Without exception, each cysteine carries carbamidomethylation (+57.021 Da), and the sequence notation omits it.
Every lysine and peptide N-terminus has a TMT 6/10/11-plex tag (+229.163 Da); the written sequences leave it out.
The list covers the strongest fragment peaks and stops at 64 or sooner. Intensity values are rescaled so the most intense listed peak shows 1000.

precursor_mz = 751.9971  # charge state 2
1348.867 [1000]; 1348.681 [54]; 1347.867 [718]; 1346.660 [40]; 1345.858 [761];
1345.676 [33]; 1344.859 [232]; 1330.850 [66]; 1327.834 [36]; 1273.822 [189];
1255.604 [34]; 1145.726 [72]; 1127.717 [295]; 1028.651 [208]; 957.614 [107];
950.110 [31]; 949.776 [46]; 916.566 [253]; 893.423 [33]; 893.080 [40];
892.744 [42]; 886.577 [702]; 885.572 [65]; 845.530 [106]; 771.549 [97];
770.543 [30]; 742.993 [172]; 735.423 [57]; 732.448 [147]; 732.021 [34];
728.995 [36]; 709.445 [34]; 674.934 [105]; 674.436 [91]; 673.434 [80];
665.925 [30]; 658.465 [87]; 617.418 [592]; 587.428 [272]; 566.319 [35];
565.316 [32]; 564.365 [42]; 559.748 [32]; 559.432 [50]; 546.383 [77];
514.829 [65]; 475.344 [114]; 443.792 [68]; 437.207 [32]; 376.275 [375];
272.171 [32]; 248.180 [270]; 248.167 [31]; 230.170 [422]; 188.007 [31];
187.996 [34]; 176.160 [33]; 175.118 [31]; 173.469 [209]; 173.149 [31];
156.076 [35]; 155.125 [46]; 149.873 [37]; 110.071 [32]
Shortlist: {"KAIDAAVK": "99%"}
Calculated mass: 1501.9800 Da; Explained intensity: 46%; Protein match: Vacuolar ATP synthase subunit e-like protein (CTHT_0012830, G0S198); Organism: Chaetomium thermophilum; Observed mass: 1501.980 Da
Peaks accounted for: 376.275 is y1 +K, 475.344 is y2 +V, 546.383 is y3 +A, 617.418 is y4 +A, 732.448 is y5 +D, 845.530 is y6 +I, 916.566 is y7 +A, 587.428 is b1 +K, 658.465 is b2 +A, 771.549 is b3 +I, 886.577 is b4 +D, 443.792 is b4^2+, 957.614 is b5 +A, 1028.651 is b6 +A, 514.829 is b6^2+, 1127.717 is b7 +V, 564.365 is b7^2+, 559.432 is a1, 742.993 is parent-H2O^2+, 230.170 is intact tag

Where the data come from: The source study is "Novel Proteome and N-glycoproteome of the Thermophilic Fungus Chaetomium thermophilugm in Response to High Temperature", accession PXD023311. Sample from Thermochaetoides thermophila. Recorded for this sample: strain: CGMCC 3.17990; material: mycelium; medium: CCM medium; time: 3 days growth; temperature: 30, 50 and 55 °C mixed in one TMT set; fraction: 15. Proteins were subjected to digestion with trypsin. Spectra were recorded on Q Exactive Plus using HCD fragmentation.